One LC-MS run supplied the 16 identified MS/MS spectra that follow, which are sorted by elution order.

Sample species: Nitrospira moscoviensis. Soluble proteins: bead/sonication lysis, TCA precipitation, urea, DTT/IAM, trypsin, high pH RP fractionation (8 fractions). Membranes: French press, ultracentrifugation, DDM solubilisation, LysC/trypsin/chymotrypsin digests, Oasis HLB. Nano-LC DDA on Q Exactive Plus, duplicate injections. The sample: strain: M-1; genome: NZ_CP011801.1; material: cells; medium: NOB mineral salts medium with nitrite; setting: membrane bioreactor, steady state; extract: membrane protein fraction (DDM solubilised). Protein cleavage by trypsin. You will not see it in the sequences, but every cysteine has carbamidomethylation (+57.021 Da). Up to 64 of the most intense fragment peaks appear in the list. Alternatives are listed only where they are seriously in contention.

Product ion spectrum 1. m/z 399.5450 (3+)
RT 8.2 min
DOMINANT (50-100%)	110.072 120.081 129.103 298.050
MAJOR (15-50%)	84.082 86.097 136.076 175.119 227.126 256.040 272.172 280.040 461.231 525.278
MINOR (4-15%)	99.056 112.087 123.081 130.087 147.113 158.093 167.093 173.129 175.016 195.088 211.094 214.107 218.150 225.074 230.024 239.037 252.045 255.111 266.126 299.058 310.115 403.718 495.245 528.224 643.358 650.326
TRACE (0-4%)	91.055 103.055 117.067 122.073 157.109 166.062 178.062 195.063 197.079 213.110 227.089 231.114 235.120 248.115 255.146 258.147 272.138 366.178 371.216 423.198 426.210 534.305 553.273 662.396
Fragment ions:
175.119 → y1 +R
553.273 → y5
650.326 → y6 +P
403.718 → y7++ +R
525.278 → y9++ +KD
461.231 → b8++
157.109 → y1-H2O
158.093 → y1-NH3
426.210 → internal DRPG
84.082 → immonium K-NH3
112.087 → immonium R-NH3
120.081 → immonium F
136.076 → immonium Y
Candidates: {"FKDRPGGYTR": 0.99}
Intensity explained: 36%
Cleavages seen: 6 of 9
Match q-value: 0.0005
Source protein: Large ribosomal subunit protein bL17 (rplQ, A0A0K2GAN0)
Protein positions: 87-96

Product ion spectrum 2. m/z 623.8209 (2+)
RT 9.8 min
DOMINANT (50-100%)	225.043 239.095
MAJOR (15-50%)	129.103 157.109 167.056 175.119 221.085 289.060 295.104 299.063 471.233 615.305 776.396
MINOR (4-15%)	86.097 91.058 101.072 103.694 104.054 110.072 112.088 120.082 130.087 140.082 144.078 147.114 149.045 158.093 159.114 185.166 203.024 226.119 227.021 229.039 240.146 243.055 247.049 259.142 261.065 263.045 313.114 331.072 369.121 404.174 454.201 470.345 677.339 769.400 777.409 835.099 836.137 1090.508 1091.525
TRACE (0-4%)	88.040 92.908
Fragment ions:
175.119 → y1 +R
677.339 → y7
776.396 → y8 +V
471.233 → b4
769.400 → b8
157.109 → y1-H2O
158.093 → y1-NH3
259.142 → y2-NH3
454.201 → b4-NH3
615.305 → prec-NH3++
88.040 → immonium D
101.072 → immonium Q
104.054 → immonium M
112.088 → immonium R-NH3
Candidates: {"RQADVAAGMATR": 0.90}
Intensity explained: 24%
Cleavages seen: 4 of 11
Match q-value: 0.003
Source protein: Lipoprotein (NITMOv2_1444, A0A0K2GA76)
Protein positions: 133-144

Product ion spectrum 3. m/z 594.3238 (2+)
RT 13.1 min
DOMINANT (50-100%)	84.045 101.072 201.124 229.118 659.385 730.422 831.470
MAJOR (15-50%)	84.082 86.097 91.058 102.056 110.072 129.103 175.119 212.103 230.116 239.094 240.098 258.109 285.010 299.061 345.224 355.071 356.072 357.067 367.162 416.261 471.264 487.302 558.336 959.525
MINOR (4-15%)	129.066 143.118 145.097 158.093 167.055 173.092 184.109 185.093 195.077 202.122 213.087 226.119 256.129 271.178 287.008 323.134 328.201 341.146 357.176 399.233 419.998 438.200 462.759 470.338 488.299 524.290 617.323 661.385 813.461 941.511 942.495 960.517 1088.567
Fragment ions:
175.119 → y1 +R
345.224 → y3 +GL
416.261 → y4 +A
487.302 → y5 +A
558.336 → y6 +A
659.385 → y7 +T
730.422 → y8 +A
831.470 → y9 +T
959.525 → y10 +Q
1088.567 → y11 +E
229.118 → b2 +VE
357.176 → b3 +Q
158.093 → y1-NH3
271.178 → y2-NH3
328.201 → y3-NH3
399.233 → y4-NH3
813.461 → y9-H2O
941.511 → y10-H2O
942.495 → y10-NH3
471.264 → y10-H2O++
201.124 → a2
129.066 → internal AG
145.097 → internal TA-CO
173.092 → internal TA
212.103 → internal QT-H2O
230.116 → internal QT
240.098 → internal EQ-H2O
258.109 → internal EQ
84.045 → immonium E-H2O
86.097 → immonium L/I
101.072 → immonium Q
102.056 → immonium E
Candidates: {"VEQTATAAAGLR": 0.99}
Intensity explained: 69%
Cleavages seen: 10 of 11
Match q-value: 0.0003
Source protein: Peptidoglycan-associated lipoprotein (pal, A0A0K2GBE8)
Protein positions: 82-93

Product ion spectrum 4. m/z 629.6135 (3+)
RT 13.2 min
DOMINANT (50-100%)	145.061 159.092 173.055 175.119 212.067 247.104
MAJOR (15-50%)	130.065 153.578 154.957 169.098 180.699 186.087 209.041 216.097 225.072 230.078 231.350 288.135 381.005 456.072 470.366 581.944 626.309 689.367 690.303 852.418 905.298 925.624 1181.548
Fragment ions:
175.119 → y1 +R
690.303 → y6
173.055 → b2 +DG
230.078 → b3 +G
212.067 → b3-H2O
145.061 → a2
159.092 → immonium W
Candidates: {"DGGQTWTNLSHGM(ox)SHSR": 0.90}
Intensity explained: 37%
Cleavages seen: 4 of 16
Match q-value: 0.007
Source protein: Sortilin N-terminal domain-containing protein (NITMOv2_0612, A0A0K2G7W5)
Protein positions: 49-65

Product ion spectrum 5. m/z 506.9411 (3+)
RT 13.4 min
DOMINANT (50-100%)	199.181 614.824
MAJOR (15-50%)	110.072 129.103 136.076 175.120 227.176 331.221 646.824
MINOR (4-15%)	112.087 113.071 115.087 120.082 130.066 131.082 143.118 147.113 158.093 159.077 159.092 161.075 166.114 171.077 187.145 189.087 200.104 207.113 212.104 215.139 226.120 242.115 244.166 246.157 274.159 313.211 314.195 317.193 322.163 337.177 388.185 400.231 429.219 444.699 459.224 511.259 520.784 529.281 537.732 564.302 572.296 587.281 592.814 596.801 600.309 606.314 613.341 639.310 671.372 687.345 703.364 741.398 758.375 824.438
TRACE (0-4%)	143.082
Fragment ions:
175.120 → y1 +R
331.221 → y2 +R
166.114 → y2++
646.824 → y11++
703.364 → y12++ +I
227.176 → b2 +II
158.093 → y1-NH3
313.211 → y2-H2O
314.195 → y2-NH3
429.219 → y3-NH3
613.341 → y5-NH3
741.398 → y6-NH3
614.824 → y11-CH4SO++
671.372 → y12-CH4SO++
199.181 → a2
388.185 → internal TSAQ
112.087 → immonium R-NH3
Candidates: {"IITSAQM(ox)QALDRR": 0.90}
Intensity explained: 50%
Cleavages seen: 4 of 12
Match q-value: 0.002
Source protein: Bifunctional NAD(P)H-hydrate repair enzyme (nnr, A0A0K2GIS6)
Protein positions: 4-16

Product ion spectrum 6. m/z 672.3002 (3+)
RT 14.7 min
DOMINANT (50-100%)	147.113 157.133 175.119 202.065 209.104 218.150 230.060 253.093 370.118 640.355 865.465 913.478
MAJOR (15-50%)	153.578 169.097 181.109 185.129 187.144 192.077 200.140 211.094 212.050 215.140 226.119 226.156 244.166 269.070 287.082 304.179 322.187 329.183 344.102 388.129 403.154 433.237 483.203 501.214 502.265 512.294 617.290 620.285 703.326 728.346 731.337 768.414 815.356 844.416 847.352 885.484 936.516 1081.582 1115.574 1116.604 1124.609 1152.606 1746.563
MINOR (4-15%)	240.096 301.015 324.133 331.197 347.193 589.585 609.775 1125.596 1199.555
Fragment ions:
147.113 → y1 +K
218.150 → y2 +A
347.193 → y3 +E
620.285 → y6 +SGE
847.352 → y14++
185.129 → b2 +IA
322.187 → b3 +H
200.140 → y2-H2O
329.183 → y3-H2O
703.326 → y7-CH4SO
815.356 → y14-CH4SO++
304.179 → b3-H2O
157.133 → a2
Candidates: {"IAHDTERDYFM(ox)SGEEAK": 0.90}
Intensity explained: 22%
Cleavages seen: 6 of 16
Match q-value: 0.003
Source protein: ATP-dependent Clp protease proteolytic subunit (clpP, A0A0K2G6Z7)
Protein positions: 164-180
Probable co-eluting peptide: LTLNRGEEPAAPQQTVHR, 3+, precursor 673.03. Ions: y1 175.119, b2 215.140, y4 512.294, y5 640.355, y6 768.414, y7 865.465, b8 913.478, b11 1152.606

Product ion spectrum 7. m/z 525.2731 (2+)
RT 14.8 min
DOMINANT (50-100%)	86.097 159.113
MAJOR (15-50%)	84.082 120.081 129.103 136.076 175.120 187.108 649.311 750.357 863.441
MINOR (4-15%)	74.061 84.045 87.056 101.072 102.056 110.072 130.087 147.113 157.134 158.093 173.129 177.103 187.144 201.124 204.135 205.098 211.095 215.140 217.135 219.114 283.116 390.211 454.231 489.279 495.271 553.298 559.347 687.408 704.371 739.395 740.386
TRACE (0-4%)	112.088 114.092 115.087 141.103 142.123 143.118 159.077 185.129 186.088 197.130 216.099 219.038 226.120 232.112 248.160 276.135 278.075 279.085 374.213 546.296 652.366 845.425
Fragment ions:
175.120 → y1 +R
390.211 → y3 +SQ
489.279 → y4 +V
649.311 → y5 +C
750.357 → y6 +T
863.441 → y7 +L
187.108 → b2 +SV
158.093 → y1-NH3
845.425 → y7-H2O
159.113 → a2
187.144 → internal LT-CO
197.130 → internal LT-H2O
215.140 → internal LT
216.099 → internal SQ
74.061 → immonium T
84.045 → immonium Q-NH3
86.097 → immonium L/I
101.072 → immonium Q
112.088 → immonium R-NH3
Candidates: {"SVLTCVSQR": 0.99}
Intensity explained: 52%
Cleavages seen: 6 of 8
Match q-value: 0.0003
Source protein: DNA-directed RNA polymerase subunit beta' (rpoC, A0A0K2G9J9)
Protein positions: 866-874

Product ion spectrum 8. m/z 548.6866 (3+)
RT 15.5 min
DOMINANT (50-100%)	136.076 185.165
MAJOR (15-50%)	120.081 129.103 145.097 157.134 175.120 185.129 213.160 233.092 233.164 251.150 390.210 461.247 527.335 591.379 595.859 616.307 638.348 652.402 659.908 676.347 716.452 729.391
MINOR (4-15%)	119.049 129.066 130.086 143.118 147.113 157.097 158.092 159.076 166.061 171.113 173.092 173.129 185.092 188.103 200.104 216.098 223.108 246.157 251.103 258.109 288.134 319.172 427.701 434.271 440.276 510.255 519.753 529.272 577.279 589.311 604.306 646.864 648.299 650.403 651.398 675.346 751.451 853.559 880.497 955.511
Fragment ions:
147.113 → y1 +K
853.559 → y8
591.379 → y11++ +TAR
659.908 → y12++ +H
440.276 → y12+++
716.452 → y13++ +I
213.160 → b2 +VI
129.103 → y1-H2O
130.086 → y1-NH3
651.398 → y12-NH3++
185.165 → a2
Candidates: {"VIIHTARPGIIIGRK": 0.90}
Intensity explained: 24%
Cleavages seen: 5 of 14
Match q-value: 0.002
Source protein: Small ribosomal subunit protein uS3 (rpsC, A0A0K2G9M2)
Protein positions: 65-79

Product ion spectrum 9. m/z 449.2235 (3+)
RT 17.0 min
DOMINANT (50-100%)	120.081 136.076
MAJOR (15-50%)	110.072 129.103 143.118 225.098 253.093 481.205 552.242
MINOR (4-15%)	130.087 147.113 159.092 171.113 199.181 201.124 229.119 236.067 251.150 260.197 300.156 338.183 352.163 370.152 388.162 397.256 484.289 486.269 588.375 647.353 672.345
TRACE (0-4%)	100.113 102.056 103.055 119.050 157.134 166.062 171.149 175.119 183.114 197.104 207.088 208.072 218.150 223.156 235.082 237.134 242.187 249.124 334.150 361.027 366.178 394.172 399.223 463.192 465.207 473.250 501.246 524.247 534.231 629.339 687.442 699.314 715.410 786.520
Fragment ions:
147.113 → y1 +K
260.197 → y2 +L
397.256 → y3 +H
484.289 → y4 +S
647.353 → y5 +Y
253.093 → b2 +DH
352.163 → b3 +V
481.205 → b4 +E
552.242 → b5 +A
699.314 → b6 +F
129.103 → y1-H2O
130.087 → y1-NH3
242.187 → y2-H2O
629.339 → y5-H2O
235.082 → b2-H2O
334.150 → b3-H2O
463.192 → b4-H2O
534.231 → b5-H2O
225.098 → a2
524.247 → a5
201.124 → internal VE-CO
223.156 → internal HL-CO
229.119 → internal VE
237.134 → internal HV
251.150 → internal HL
300.156 → internal VEA
338.183 → internal SHL
366.178 → internal HVE
370.152 → internal YSH-H2O
388.162 → internal YSH
501.246 → internal YSHL
102.056 → immonium E
110.072 → immonium H
120.081 → immonium F
136.076 → immonium Y
Candidates: {"DHVEAFYSHLK": 0.99}
Intensity explained: 80%
Cleavages seen: 9 of 10
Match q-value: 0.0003
Source protein: Tetratricopeptide repeat protein (NITMOv2_3816, A0A0K2GGZ1)
Protein positions: 36-46

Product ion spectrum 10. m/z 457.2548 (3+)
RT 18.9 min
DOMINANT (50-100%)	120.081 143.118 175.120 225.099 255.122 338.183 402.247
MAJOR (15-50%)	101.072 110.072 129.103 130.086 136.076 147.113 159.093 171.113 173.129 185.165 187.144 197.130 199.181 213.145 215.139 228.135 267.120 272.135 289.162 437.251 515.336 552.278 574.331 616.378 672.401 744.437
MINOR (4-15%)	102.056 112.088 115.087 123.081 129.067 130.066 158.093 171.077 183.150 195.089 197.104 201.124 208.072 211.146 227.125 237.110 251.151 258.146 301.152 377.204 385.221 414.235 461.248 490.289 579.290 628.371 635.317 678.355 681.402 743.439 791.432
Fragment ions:
175.120 → y1 +R
289.162 → y2 +N
402.247 → y3 +L
515.336 → y4 +L
616.378 → y5 +T
225.099 → b2 +SH
338.183 → b3 +I
437.251 → b4 +V
552.278 → b5 +D
158.093 → y1-NH3
272.135 → y2-NH3
385.221 → y3-NH3
635.317 → b6-H2O
197.104 → a2
110.072 → immonium H
112.088 → immonium R-NH3
Candidates: {"SHIVDTTTLLNR": 0.99}
Intensity explained: 36%
Cleavages seen: 9 of 11
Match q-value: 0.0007
Source protein: Adenylosuccinate synthetase (purA, A0A0K2GHK8)
Protein positions: 199-210

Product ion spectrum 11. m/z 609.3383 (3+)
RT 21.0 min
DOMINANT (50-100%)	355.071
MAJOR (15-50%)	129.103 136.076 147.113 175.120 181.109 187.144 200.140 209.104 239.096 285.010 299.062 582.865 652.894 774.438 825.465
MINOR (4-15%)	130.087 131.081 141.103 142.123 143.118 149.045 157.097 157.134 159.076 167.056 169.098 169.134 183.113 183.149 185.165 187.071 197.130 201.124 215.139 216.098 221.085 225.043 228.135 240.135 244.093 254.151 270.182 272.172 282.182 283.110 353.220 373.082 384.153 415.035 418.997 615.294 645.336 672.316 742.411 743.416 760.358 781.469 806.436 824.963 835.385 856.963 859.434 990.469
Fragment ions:
175.120 → y1 +R
272.172 → y2 +P
582.865 → y11++
806.436 → y16++
856.963 → y17++ +T
215.139 → b2 +IT
781.469 → y7-NH3
774.438 → y16-CH4SO++
824.963 → y17-CH4SO++
197.130 → b2-H2O
254.151 → b3-H2O
187.144 → a2
825.465 → y17-CH4SO++ isotope
Candidates: {"ITGGEGM(ox)PVGIGTIVRPR": 0.90}
Intensity explained: 22%
Cleavages seen: 5 of 17
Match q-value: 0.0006
Source protein: protein-glutamate O-methyltransferase (NITMOv2_3903, A0A0K2GH53)
Protein positions: 1094-1111

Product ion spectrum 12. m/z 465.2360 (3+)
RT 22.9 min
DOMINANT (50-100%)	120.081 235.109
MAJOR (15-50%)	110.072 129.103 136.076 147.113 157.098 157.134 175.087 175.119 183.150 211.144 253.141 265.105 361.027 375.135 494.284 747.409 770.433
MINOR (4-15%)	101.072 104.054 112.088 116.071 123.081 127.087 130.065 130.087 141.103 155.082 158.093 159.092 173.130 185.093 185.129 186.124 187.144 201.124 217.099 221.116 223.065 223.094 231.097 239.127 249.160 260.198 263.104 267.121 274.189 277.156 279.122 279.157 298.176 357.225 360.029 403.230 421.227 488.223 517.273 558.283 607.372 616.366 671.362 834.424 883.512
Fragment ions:
175.119 → y1 +R
274.189 → y2 +V
421.227 → y3 +M(ox)
558.283 → y4 +H
671.362 → y5 +I
834.424 → y6 +Y
263.104 → b2 +DF
158.093 → y1-NH3
357.225 → y3-CH4SO
494.284 → y4-CH4SO
607.372 → y5-CH4SO
770.433 → y6-CH4SO
883.512 → y7-CH4SO
235.109 → a2
298.176 → internal SPI
104.054 → immonium M
110.072 → immonium H
112.088 → immonium R-NH3
120.081 → immonium F
136.076 → immonium Y
Candidates: {"DFSPIYIHM(ox)VR": 0.99}
Intensity explained: 45%
Cleavages seen: 7 of 10
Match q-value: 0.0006
Source protein: General secretion pathway protein F (gspF, A0A0K2GC48)
Protein positions: 133-143

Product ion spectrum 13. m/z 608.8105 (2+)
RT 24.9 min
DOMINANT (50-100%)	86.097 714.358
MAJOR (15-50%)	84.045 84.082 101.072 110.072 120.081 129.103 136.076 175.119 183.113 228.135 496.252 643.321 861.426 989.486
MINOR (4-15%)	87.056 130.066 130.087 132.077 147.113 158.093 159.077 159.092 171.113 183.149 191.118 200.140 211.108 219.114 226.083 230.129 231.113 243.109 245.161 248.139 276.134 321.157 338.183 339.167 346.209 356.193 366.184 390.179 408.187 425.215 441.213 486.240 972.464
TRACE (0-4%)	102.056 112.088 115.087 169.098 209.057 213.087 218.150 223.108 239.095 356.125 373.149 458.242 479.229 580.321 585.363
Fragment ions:
175.119 → y1 +R
338.183 → y2 +Y
425.215 → y3 +S
496.252 → y4 +A
643.321 → y5 +F
714.358 → y6 +A
861.426 → y7 +F
989.486 → y8 +Q
228.135 → b2 +LN
356.193 → b3 +Q
158.093 → y1-NH3
321.157 → y2-NH3
408.187 → y3-NH3
479.229 → y4-NH3
972.464 → y8-NH3
211.108 → b2-NH3
339.167 → b3-NH3
486.240 → b4-NH3
200.140 → a2
159.077 → internal AS
191.118 → internal FA-CO
219.114 → internal FA
243.109 → internal NQ
248.139 → internal QF-CO
276.134 → internal QF
366.184 → internal FAF
390.179 → internal NQF
84.045 → immonium Q-NH3
86.097 → immonium L/I
87.056 → immonium N
101.072 → immonium Q
112.088 → immonium R-NH3
120.081 → immonium F
136.076 → immonium Y
Candidates: {"LNQFAFASYR": 0.99}
Intensity explained: 73%
Cleavages seen: 8 of 9
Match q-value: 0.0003
Source protein: Transporter (NITMOv2_1616, A0A0K2GAS0)
Protein positions: 216-225

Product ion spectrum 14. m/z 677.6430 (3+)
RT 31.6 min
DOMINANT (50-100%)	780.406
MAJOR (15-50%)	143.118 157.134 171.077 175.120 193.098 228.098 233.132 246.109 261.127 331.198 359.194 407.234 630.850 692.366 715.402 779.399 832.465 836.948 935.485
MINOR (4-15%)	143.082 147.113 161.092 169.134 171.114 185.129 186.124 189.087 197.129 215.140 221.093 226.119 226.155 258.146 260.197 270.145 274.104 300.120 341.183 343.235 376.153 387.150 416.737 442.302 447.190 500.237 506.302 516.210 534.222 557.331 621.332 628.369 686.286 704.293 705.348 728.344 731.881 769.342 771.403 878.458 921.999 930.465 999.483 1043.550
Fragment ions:
147.113 → y1 +K
260.197 → y2 +L
407.234 → y3 +M(ox)
506.302 → y4 +V
621.332 → y5 +D
692.366 → y6 +A
779.399 → y7 +S
999.483 → y9 +GY
261.127 → b2 +M(ox)L
376.153 → b3 +D
447.190 → b4 +A
534.222 → b5 +S
343.235 → y3-CH4SO
442.302 → y4-CH4SO
557.331 → y5-CH4SO
628.369 → y6-CH4SO
715.402 → y7-CH4SO
878.458 → y8-CH4SO
935.485 → y9-CH4SO
197.129 → b2-CH4SO
516.210 → b5-H2O
704.293 → b7-H2O
233.132 → a2
228.098 → internal ASS-H2O
246.109 → internal ASS
274.104 → internal DAS
Candidates: {"M(ox)LDASSTFYGYSADVM(ox)LK": 0.99}
Intensity explained: 40%
Cleavages seen: 12 of 17
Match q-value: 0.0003

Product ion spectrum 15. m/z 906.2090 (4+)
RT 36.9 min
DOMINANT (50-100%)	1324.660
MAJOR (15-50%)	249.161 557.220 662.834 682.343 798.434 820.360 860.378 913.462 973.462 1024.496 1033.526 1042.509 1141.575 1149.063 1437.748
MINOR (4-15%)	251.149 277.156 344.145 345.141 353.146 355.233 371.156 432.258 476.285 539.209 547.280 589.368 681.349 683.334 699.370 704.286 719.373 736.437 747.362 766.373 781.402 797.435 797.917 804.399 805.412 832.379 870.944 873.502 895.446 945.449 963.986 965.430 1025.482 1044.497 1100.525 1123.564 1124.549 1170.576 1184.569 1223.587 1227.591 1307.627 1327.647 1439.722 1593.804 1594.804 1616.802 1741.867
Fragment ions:
476.285 → y4
589.368 → y5 +L
736.437 → y6 +F
873.502 → y7 +H
1033.526 → y8 +C
1170.576 → y9 +H
1227.591 → y10 +G
1324.660 → y11 +P
662.834 → y11++
1437.748 → y12 +L
719.373 → y12++
1593.804 → y14 +GV
797.435 → y14++
870.944 → y15++ +F
963.986 → y17++ +GE
1100.525 → y20++ +GSE
1149.063 → y21++ +P
766.373 → y21+++
1184.569 → y22++ +A
355.233 → b3 +QLL
699.370 → b6 +SQE
798.434 → b7 +V
913.462 → b8 +D
1042.509 → b9 +E
1141.575 → b10 +V
1307.627 → y11-NH3
681.349 → b6-H2O
682.343 → b6-NH3
781.402 → b7-NH3
895.446 → b8-H2O
1024.496 → b9-H2O
1025.482 → b9-NH3
1123.564 → b10-H2O
1124.549 → b10-NH3
344.145 → internal EVD
345.141 → internal SQE
371.156 → internal PGSE
557.220 → internal PGSEGE
1594.804 → y14 isotope
Candidates: {"QLLSQEVDEVIAPGSEGEFGVLPGHCHFLSTLR": 0.99}
Intensity explained: 72%
Cleavages seen: 21 of 32
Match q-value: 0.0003
Source protein: ATP synthase epsilon chain (atpC, A0A0K2G708)
Protein positions: 15-47

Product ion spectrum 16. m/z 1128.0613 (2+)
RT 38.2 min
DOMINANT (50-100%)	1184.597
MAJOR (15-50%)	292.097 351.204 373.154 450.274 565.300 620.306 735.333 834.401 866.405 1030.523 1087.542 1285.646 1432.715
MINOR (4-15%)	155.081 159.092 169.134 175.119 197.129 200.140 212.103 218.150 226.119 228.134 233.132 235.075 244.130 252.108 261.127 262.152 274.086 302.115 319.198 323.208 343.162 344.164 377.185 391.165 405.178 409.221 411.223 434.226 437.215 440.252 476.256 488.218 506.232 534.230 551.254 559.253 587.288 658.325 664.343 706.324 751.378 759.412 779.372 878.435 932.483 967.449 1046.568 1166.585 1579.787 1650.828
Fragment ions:
218.150 → y2 +AK
319.198 → y3 +T
434.226 → y4 +D
620.306 → y5 +W
735.333 → y6 +D
834.401 → y7 +V
1030.523 → y9 +PV
1087.542 → y10 +G
1184.597 → y11 +P
1285.646 → y12 +T
1432.715 → y13 +F
1579.787 → y14 +F
1650.828 → y15 +A
244.130 → b3 +VGS
391.165 → b4 +M(ox)
200.140 → y2-H2O
1166.585 → y11-H2O
226.119 → b3-H2O
373.154 → b4-H2O
440.252 → b5-CH4SO
587.288 → b6-H2O
658.325 → b7-H2O
155.081 → internal PG
169.134 → internal PV-CO
197.129 → internal PV
233.132 → internal M(ox)L-CO
235.075 → internal SM(ox)
261.127 → internal M(ox)L
274.086 → internal GSM(ox)-H2O
292.097 → internal GSM(ox)
302.115 → internal DW
351.204 → internal PGPV
405.178 → internal GSM(ox)L
411.223 → internal PVVD
450.274 → internal PGPVV
565.300 → internal PGPVVD
159.092 → immonium W
Candidates: {"VGSM(ox)LTAFFTPGPVVDWDTAK": 0.99}
Intensity explained: 72%
Cleavages seen: 15 of 20
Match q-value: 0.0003
Source protein: Glutamate-1-semialdehyde 2,1-aminomutase (hemL, A0A0K2GJ57)
Protein positions: 353-373